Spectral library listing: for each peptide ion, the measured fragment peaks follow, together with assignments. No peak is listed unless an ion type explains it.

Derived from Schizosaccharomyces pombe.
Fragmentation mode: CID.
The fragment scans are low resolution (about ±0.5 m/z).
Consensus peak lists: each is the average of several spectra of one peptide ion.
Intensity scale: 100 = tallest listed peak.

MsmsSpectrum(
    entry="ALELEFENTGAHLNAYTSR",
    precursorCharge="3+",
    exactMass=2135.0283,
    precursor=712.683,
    mz=[314.2, 481.3, 526.3, 545.4, 556.3, 595.9, 597.4, 651.6, 653.0, 703.2, 770.6, 791.1, 805.7, 824.5, 832.3, 846.4, 855.6, 912.2, 967.9, 976.7],
    h=[5, 7, 7, 14, 10, 9, 6, 9, 24, 13, 5, 100, 10, 5, 6, 17, 60, 67, 16, 54],
    ann=["b3", "y8²⁺", "y4", "y10²⁺", "b5", "y11²⁺", "y5", "y17³⁺", "y12²⁺", "b6", "b14²⁺", "y14²⁺", "b15²⁺", "y7", "b7", "y15-H2O²⁺", "y15²⁺", "y16²⁺", "y17-NH3²⁺ or y17-H2O²⁺", "y17²⁺"]
)
Match confidence: almost certain, 99%

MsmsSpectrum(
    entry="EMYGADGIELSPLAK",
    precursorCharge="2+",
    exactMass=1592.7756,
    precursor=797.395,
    mz=[428.3, 463.2, 515.3, 534.2, 628.5, 649.3, 658.6, 667.3, 706.3, 739.6, 757.4, 758.5, 819.3, 870.6, 927.6, 928.6, 948.4, 966.3, 1042.6, 1043.7, 1061.4, 1079.4, 1080.5, 1113.7, 1166.4, 1167.5, 1170.7, 1171.6, 1333.6],
    h=[45, 18, 43, 14, 25, 8, 7, 49, 17, 8, 100, 22, 22, 13, 49, 17, 13, 9, 40, 20, 15, 21, 10, 8, 28, 12, 27, 10, 7],
    ann=["y4", "b4-H2O", "y5", "b5-H2O", "y6", "b6-H2O", "y13-H2O²⁺", "b6", "b7-H2O", "y7-H2O", "y7", "y7 M+1", "b8-H2O", "y8", "y9", "y9 M+1", "b9-H2O", "b9", "y10", "y10 M+1", "b10-H2O", "b10", "b10 M+1", "y11", "b11", "b11 M+1", "y12", "y12 M+1", "y13"]
)
Match confidence: almost certain, 99%

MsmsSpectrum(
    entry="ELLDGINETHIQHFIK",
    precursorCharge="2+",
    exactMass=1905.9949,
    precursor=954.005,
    mz=[407.4, 544.3, 655.4, 672.5, 710.1, 719.1, 750.9, 776.5, 785.6, 824.5, 832.9, 880.8, 889.8, 922.6, 923.6, 1023.6, 1024.7, 1122.5, 1152.6, 1217.5, 1266.6, 1267.6, 1345.7, 1363.6, 1500.7],
    h=[7, 13, 11, 13, 10, 100, 10, 18, 17, 36, 12, 43, 10, 27, 11, 28, 10, 9, 11, 9, 36, 16, 12, 15, 7],
    ann=["y3", "y4", "y5-NH3", "y5", "y12-H2O²⁺", "y12²⁺", "b13²⁺", "y13²⁺", "y6", "b14²⁺", "y14²⁺", "b15²⁺ or y15-H2O²⁺", "y15²⁺", "y7", "y7 M+1", "y8", "y8 M+1", "b10", "y9", "b11-H2O", "y10", "y10 M+1", "b12-H2O", "b12", "b13"]
)
Match confidence: almost certain, 99%

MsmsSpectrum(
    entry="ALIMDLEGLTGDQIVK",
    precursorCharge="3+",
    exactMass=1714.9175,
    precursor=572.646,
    mz=[185.1, 298.2, 380.7, 478.8, 529.3, 602.4, 644.3, 657.4, 659.4, 660.5, 701.0, 709.9, 735.9, 757.5, 760.5, 761.6, 766.5, 776.4, 785.5, 843.3, 873.4, 912.5, 956.4, 957.6],
    h=[5, 4, 7, 4, 21, 7, 2, 2, 33, 4, 36, 5, 13, 100, 18, 3, 21, 2, 41, 11, 3, 4, 11, 2],
    ann=["b2", "b3", "y7²⁺", "b9²⁺", "b10²⁺", "y5", "y12²⁺", "b6", "y6", "y6 M+1", "y13-H2O²⁺", "y13²⁺", "b14²⁺", "y14-H2O²⁺", "y7", "y7 M+1", "y14²⁺", "b15-H2O²⁺", "b15²⁺", "b8", "y8", "y9-H2O", "b9", "b9 M+1"]
)
Match confidence: almost certain, 99%